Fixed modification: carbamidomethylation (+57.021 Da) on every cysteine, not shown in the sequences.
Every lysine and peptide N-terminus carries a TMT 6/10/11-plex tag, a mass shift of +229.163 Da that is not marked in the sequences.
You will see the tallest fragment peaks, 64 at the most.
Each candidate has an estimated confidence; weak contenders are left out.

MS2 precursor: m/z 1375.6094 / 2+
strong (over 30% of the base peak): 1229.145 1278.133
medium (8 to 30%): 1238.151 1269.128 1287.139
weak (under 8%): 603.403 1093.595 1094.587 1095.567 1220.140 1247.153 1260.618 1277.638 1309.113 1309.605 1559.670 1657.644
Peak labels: {"y3": 603.403, "y7": 1093.595, "b9-H3PO4": 1277.638, "b11-H3PO4": 1559.670, "b11": 1657.644}
Proposed peptides:
- S(+79.97)NIS(+79.97)RNISNS(+79.97)DMEMVNLK, speculative
- S(+79.97)NISRNIS(+79.97)NS(+79.97)DMEMVNLK, speculative
- SNIS(+79.97)RNIS(+79.97)NS(+79.97)DMEMVNLK, speculative
- S(+79.97)NIS(+79.97)RNIS(+79.97)NSDMEMVNLK, speculative

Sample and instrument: Organism: Plasmodium falciparum 3D7. Recorded for this sample: strain: 3D7 DiCre PP7-HA:loxP; material: schizonts (saponin-lysed parasite pellet); medium: RPMI 1640 with Albumax II in human erythrocytes; extract: SMOAC phosphopeptide enrichment, basic reversed-phase fractionation; tmt channels: vehicle (DMSO) vs rapamycin-induced PP7 disruption, 5 each; fraction: fraction 4. Cleavage enzyme: trypsin. Acquired on Orbitrap Eclipse with CID.